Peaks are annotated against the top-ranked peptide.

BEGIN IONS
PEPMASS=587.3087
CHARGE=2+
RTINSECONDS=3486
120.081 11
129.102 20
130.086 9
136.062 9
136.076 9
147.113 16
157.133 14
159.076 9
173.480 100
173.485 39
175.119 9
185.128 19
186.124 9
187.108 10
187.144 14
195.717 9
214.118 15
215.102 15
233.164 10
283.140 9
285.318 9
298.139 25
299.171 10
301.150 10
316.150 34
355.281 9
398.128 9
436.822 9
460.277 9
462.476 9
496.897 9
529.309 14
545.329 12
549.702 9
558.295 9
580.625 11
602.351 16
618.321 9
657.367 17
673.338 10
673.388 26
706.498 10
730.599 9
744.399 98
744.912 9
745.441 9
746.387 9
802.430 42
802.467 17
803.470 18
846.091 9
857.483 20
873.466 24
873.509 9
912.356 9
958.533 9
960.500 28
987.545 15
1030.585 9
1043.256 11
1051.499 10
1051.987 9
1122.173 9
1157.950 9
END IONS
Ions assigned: 129.102: y1-H2O, 130.086: y1-NH3, 147.113: y1, 186.124: a3, 214.118: b3, 283.140: b4-H2O, 301.150: b4, 460.277: y4, 602.351: y6, 673.388: y7, 802.430: y8, 873.466: y9, 960.500: y10
Best match: GGVSAEAAAALEK [99%]
PTMs: none
Calculated mass: 1172.6037 Da
Precursor mass error: -0.7 ppm
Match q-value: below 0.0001
Neutral mass: 1172.603 Da
Another precursor seems to contribute: IANAGTVVVEAK, 2+, precursor 586.34. Ions: 185.128: b2, 299.171: b3, 545.329: y5, 745.441: y7, 802.467: y8, 873.509: y9, 987.545: y10

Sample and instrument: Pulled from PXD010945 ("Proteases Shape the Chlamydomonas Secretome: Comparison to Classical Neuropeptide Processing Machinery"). The sample is from Chlamydomonas reinhardtii. Sample details: material: soluble secretome of mating gametes; extract: SDS-PAGE gel slice, tryptic digest. Digest: trypsin. Acquisition: HCD on Orbitrap Fusion.